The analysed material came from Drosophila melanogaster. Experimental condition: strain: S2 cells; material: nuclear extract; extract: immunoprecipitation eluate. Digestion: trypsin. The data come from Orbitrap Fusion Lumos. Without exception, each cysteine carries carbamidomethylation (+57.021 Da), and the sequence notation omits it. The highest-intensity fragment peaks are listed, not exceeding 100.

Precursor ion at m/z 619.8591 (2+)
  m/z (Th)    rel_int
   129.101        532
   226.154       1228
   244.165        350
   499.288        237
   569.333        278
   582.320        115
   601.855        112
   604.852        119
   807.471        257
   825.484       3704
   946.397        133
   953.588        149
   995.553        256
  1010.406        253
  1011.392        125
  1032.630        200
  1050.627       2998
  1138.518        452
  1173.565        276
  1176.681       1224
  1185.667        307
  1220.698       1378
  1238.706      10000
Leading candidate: TSPKPTKPASPK
Posterior probability: 99%
Next best: none
Mods: none
Chemical formula: C55H95N15O17
Bonds covered: 6 of 11
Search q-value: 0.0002
Organism: Drosophila melanogaster
Neutral mass: 1237.704 Da
Annotation:
  244.165 y2
  499.288 y5
  825.484 y8
  953.588 y9
  1050.627 y10
  569.333 y11++
  995.553 b10
  129.101 y1-H2O
  226.154 y2-H2O
  807.471 y8-H2O
  1032.630 y10-H2O
  1238.706 prec